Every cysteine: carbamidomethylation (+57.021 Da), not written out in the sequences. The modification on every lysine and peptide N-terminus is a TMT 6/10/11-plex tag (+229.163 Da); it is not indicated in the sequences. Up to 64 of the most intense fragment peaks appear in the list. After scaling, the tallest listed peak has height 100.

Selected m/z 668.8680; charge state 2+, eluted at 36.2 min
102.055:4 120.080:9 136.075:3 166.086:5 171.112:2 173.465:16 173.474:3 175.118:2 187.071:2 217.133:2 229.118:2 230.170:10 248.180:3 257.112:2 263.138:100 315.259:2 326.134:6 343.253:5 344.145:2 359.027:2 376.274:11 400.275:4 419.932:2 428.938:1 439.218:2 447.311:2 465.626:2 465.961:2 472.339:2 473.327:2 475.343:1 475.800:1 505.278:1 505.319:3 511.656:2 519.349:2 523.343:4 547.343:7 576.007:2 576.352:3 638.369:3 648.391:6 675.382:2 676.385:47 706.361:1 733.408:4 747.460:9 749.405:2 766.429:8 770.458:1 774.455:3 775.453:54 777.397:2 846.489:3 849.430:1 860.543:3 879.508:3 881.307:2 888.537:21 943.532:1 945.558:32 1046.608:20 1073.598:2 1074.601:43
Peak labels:
166.086,y1 +F
263.138,y2 +P
343.253,b1 +L
400.275,b2 +G
547.343,b3 +F
676.385,b4 +E
775.453,b5 +V
888.537,b6 +I
945.558,b7 +G
1074.601,b8 +E
315.259,a1
519.349,a3
648.391,a4
747.460,a5
860.543,a6
1046.608,a8
171.112,int IG
187.071,int GE
229.118,int EV
102.055,imm(E)
120.080,imm(F)
230.170,tag ion
Suggested sequence: LGFEVIGEPF
Confidence in the match: almost certain, 99%
Runners-up: -
Modified residues: only the fixed ones; Formula: C62[13C]4H98N11[15N]O17; Theoretical neutral mass: 1335.7277 Da; Explained intensity: 76%; Protein: N-acetyltransferase domain-containing protein (CTHT_0010460, G0S0L7); Species: Chaetomium thermophilum; Residues whose order the peaks leave open: none

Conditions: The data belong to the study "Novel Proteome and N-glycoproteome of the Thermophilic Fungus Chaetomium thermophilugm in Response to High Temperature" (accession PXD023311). This sample is of Thermochaetoides thermophila origin. Conditions of this sample: strain: CGMCC 3.17990; material: mycelium; medium: CCM medium; time: 3 days growth; temperature: 30, 50 and 55 °C mixed in one TMT set; fraction: 17. Digest: trypsin. Instrument: Q Exactive Plus; fragmentation: HCD.